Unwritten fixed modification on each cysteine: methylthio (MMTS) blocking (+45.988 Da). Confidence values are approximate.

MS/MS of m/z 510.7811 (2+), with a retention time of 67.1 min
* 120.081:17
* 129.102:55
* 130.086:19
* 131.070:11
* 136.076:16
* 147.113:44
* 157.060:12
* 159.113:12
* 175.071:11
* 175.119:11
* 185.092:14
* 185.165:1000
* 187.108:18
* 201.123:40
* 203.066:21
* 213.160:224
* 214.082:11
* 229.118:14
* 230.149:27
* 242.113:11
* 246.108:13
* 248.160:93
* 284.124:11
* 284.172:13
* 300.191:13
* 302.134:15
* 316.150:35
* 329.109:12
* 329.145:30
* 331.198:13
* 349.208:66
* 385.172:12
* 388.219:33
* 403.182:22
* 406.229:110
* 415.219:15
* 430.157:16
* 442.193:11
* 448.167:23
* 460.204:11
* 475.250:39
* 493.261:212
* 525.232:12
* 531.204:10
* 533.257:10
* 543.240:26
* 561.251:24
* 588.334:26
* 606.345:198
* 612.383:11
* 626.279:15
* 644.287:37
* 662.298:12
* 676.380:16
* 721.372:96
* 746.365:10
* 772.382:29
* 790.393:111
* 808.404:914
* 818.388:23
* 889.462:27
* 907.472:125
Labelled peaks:
* 147.113 = y1
* 248.160 = y2
* 349.208 = y3
* 406.229 = y4
* 493.261 = y5
* 606.345 = y6
* 721.372 = y7
* 808.404 = y8
* 907.472 = y9
* 213.160 = b2
* 300.191 = b3
* 415.219 = b4
* 129.102 = y1-H2O
* 130.086 = y1-NH3
* 230.149 = y2-H2O
* 331.198 = y3-H2O
* 388.219 = y4-H2O
* 475.250 = y5-H2O
* 588.334 = y6-H2O
* 790.393 = y8-H2O
* 889.462 = y9-H2O
* 185.165 = a2
* 159.113 = VS-CO internal
* 175.071 = SD-CO internal
* 187.108 = VS internal
* 201.123 = IS internal
* 203.066 = SD internal
* 229.118 = DI internal
* 246.108 = SGT internal
* 284.124 = VSD-H2O internal
* 302.134 = VSD internal
* 316.150 = SDI internal
* 403.182 = SDIS internal
Peptide call: LVSDISGTTK, high
Modifications: none
Theoretical neutral mass: 1019.5499 Da
Intensity explained: 89%
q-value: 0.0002
From protein: Uncharacterized protein (AXG93_773s1860, A0A176WCI0)
Position in protein: 28-37
Protein's organism: Marchantia polymorpha
Observed mass: 1019.548 Da
Residues the ladder does not order: none

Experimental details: The sample comes from Marchantia polymorpha. The enzyme used for digestion was trypsin. Fragmentation: HCD; instrument: Orbitrap Exploris 480.